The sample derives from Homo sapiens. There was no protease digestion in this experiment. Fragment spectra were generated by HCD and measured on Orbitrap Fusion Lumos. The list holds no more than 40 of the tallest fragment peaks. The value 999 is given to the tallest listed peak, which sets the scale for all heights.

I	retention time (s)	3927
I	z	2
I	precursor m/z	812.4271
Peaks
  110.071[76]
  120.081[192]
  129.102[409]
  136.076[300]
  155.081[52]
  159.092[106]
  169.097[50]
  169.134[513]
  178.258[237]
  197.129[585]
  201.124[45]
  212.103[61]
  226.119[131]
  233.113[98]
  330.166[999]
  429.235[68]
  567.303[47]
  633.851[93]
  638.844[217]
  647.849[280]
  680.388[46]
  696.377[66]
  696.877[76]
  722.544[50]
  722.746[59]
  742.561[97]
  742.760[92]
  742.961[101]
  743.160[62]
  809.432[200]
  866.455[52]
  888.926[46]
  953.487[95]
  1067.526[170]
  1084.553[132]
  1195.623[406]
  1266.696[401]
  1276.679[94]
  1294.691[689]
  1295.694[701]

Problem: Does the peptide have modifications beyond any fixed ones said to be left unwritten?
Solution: Affirmative: cyclisation to pyroglutamate on the N-terminus.

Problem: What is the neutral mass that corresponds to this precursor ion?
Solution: Computed: 1622.840 Da. Method: (m/z − 1.00728) × 2.

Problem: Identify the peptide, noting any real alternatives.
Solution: (-17.03)-QIWRIEGSNKVPVD
Certainty: 99%

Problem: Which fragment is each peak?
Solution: y2 233.113, y3 330.166, y4 429.235, b4 567.303, b5 680.388, b6 809.432, b7 866.455, b8 953.487, b9 1067.526, b10 1195.623, b11 1294.691, b11^2 647.849, b12^2 696.377, b11-H2O 1276.679, b11-H2O^2 638.844, a2 197.129, a11 1266.696, imm(W) 159.092, b12^2 13C 696.877, b11 13C 1295.694

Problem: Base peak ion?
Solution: It is y3 at m/z 330.166: the last 3 residues (PVD), charge 1+.

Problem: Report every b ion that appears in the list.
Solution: b4, b5, b6, b7, b8, b9, b10, b11 and b12.